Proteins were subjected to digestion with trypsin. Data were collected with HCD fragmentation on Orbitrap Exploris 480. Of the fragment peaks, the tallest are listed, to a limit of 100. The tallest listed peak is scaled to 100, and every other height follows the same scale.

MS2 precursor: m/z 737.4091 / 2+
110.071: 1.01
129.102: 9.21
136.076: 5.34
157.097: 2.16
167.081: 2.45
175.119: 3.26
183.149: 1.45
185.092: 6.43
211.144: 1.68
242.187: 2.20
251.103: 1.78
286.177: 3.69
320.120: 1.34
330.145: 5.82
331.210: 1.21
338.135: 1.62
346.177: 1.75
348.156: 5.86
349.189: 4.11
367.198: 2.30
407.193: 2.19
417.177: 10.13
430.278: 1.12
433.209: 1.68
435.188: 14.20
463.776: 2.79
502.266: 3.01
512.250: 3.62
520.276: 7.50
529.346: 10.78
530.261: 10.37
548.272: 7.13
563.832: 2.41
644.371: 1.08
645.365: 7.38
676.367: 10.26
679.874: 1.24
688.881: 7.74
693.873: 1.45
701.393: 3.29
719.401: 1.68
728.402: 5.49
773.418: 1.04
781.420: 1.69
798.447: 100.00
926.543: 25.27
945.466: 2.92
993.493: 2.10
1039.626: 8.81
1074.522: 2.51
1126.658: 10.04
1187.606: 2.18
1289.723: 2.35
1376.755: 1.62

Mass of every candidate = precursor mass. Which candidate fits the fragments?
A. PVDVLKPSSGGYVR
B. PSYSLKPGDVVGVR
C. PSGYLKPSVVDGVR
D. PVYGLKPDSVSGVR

PSYSLKPGDVVGVR, choice B. Looking at matched b and y ions, we get 3 for A, 23 for B, 8 for C and 4 for D.

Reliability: near certain
Peaks accounted for: {"175.119": "y1", "331.210": "y3", "430.278": "y4", "529.346": "y5", "644.371": "y6", "701.393": "y7", "798.447": "y8", "926.543": "y9", "463.776": "y9++", "1039.626": "y10", "1126.658": "y11", "563.832": "y11++", "1289.723": "y12", "645.365": "y12++", "1376.755": "y13", "688.881": "y13++", "185.092": "b2", "348.156": "b3", "435.188": "b4", "548.272": "b5", "676.367": "b6", "773.418": "b7", "945.466": "b9", "781.420": "y8-NH3", "679.874": "y13-H2O++", "167.081": "b2-H2O", "330.145": "b3-H2O", "417.177": "b4-H2O", "530.261": "b5-H2O", "157.097": "a2", "407.193": "a4", "520.276": "a5", "728.402": "precursor-H2O++", "242.187": "int LK", "251.103": "int SY", "338.135": "int SYS", "136.076": "imm Y"}